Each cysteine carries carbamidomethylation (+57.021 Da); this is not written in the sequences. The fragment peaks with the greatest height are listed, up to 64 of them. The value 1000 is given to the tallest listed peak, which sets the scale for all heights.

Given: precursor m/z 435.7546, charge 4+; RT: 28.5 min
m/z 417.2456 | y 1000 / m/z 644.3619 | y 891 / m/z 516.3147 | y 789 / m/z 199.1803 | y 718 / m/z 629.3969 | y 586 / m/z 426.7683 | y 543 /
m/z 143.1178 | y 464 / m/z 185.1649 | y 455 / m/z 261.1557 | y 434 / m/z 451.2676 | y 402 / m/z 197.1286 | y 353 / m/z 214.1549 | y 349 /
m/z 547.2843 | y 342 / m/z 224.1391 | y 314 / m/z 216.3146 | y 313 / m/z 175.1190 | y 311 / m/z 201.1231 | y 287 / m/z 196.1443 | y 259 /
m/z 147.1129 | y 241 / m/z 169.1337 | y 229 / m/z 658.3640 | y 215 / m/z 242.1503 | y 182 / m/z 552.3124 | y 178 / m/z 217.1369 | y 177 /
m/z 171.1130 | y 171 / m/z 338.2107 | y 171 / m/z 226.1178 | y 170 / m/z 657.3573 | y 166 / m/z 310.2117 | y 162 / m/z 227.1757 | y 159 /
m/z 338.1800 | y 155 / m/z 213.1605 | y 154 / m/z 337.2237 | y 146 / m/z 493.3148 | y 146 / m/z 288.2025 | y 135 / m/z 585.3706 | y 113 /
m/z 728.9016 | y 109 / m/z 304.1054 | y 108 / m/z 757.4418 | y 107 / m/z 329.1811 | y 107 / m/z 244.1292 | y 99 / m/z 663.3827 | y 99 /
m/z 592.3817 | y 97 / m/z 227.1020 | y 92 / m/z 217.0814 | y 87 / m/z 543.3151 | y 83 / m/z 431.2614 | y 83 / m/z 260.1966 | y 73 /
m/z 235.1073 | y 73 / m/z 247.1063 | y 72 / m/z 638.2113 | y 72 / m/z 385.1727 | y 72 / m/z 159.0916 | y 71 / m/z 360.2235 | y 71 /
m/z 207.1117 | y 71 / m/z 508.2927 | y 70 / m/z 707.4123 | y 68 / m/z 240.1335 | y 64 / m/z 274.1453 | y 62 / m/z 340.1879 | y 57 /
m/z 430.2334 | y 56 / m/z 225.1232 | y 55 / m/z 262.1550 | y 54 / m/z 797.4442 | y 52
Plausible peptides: {"AVIMVQRPGKIPTSSR": "highly likely, 90%"}
PTMs: none | Elemental formula: C75H134N24O21S | Precursor mass error: +1.0 ppm | Cleavages seen: 5 of 15 | Precursor neutral mass: 1738.989 Da | Order not fixed by the main ion series: A1-V2, V5-I11, P12-S15
Fragment assignments: [(175.12, "y1"), (547.28, "y5"), (274.15, "y5++"), (663.38, "y12++"), (728.90, "y13++"), (171.11, "b2"), (143.12, "a2")]
Apparently also in the isolation window: QLIVGVNK, charge 2, m/z 435.77; its peaks: y1 147.11, b2 242.15, y2 261.16, y3 360.22, y4 417.25, y5 516.31, y6 629.40

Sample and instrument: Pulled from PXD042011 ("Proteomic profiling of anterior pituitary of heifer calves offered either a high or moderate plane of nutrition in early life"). This one is from Bos taurus. The sample: material: anterior pituitary; time: 21 weeks of age. The sample was digested using trypsin. Measured on Q Exactive HF (HCD).